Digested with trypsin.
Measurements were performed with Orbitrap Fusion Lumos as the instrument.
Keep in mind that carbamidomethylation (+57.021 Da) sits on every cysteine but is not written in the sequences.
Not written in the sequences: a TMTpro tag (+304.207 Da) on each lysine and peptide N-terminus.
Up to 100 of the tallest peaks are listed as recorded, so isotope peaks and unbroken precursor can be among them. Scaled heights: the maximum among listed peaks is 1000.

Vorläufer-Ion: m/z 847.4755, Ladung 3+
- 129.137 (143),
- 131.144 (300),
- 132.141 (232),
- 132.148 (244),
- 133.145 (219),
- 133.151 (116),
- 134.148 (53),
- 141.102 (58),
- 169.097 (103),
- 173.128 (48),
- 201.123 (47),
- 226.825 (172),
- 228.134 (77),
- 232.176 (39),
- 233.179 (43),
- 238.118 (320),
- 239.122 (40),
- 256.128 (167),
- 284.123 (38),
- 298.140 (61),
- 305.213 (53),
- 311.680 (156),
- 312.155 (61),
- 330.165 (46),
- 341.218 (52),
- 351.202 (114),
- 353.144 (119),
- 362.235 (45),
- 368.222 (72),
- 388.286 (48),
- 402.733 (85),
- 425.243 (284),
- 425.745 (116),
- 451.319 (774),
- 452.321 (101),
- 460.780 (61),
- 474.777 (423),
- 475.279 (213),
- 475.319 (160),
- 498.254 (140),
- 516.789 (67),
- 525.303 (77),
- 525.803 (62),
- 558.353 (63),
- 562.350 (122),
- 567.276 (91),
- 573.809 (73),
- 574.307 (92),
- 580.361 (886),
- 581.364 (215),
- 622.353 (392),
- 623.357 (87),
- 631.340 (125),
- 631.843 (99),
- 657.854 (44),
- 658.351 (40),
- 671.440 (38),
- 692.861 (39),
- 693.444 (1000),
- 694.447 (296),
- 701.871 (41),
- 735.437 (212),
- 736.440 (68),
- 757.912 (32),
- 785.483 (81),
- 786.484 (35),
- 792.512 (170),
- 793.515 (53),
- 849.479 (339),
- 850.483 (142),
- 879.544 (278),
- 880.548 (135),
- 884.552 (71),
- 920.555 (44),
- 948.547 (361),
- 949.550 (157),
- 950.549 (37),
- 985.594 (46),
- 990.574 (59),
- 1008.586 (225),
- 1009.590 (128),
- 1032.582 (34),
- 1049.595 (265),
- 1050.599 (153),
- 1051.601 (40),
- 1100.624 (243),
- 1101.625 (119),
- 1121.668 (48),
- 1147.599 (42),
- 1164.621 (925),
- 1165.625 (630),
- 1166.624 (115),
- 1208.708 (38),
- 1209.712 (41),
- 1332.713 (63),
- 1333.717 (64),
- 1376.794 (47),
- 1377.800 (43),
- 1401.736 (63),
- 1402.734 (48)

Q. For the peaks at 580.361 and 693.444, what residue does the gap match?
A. The gap comes to 113.083. The residue that fits is leucine or isoleucine (L/I), residue mass 113.084.

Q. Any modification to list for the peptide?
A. Yes, modified as follows: oxidation on M3.

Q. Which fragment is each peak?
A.
y1 +K 451.319
y2 +E 580.361
y3 +L 693.444
y4 +V 792.512
y5 +S 879.544
y6 +E 1008.586
y7 +I 1121.668
y8 +S 1208.708
y10 +PA 1376.794
b1 +G 362.235
b2 +L 475.319
b3 +M[Oxidation] 622.353
b4 +L 735.437
b5 +N 849.479
b6 +V 948.547
b7 +T 1049.595
b8 +D 1164.621
b10 +PA 1332.713
y2-H2O 562.350
y6-H2O 990.574
b3-CH4SO 558.353
b4-CH4SO 671.440
b5-CH4SO 785.483
b6-CH4SO 884.552
b7-CH4SO 985.594
b8-CH4SO 1100.624
b8-NH3 1147.599
b11-H2O 1401.736
a6 920.555
PA-CO internal 141.102
PA internal 169.097
VT-CO internal 173.128
VT internal 201.123
LN internal 228.134
PAS-H2O internal 238.118
PAS internal 256.128
DPA internal 284.123
SIE-H2O internal 312.155
SIE internal 330.165
PASIE internal 498.254
intact tag 305.213
tag reporter 129.137
tag reporter 131.144
tag reporter 132.141
tag reporter 132.148
tag reporter 133.145
tag reporter 133.151
tag reporter 134.148
PAS-H2O internal iso1 239.122
y1 iso1 452.321
y2 iso1 581.364
b3 iso1 623.357
y3 iso1 694.447
b4 iso1 736.440
b5-CH4SO iso1 786.484
y4 iso1 793.515
b5 iso1 850.483
y5 iso1 880.548
b6 iso1 949.550
b6 iso2 950.549
y6 iso1 1009.590
b7 iso1 1050.599
b7 iso2 1051.601
b8-CH4SO iso1 1101.625
b8 iso1 1165.625
b8 iso2 1166.624
y8 iso1 1209.712
b10 iso1 1333.717
y10 iso1 1377.800
b11-H2O iso1 1402.734

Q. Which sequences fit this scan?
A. GLM[Oxidation]LNVTDPASIESVLEK 0.99

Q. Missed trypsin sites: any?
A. Zero.

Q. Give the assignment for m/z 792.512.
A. m/z 792.512 is y4: the last 4 residues (VLEK), charge 1+.

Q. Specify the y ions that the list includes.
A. y1, y2, y3, y4, y5, y6, y7, y8 and y10.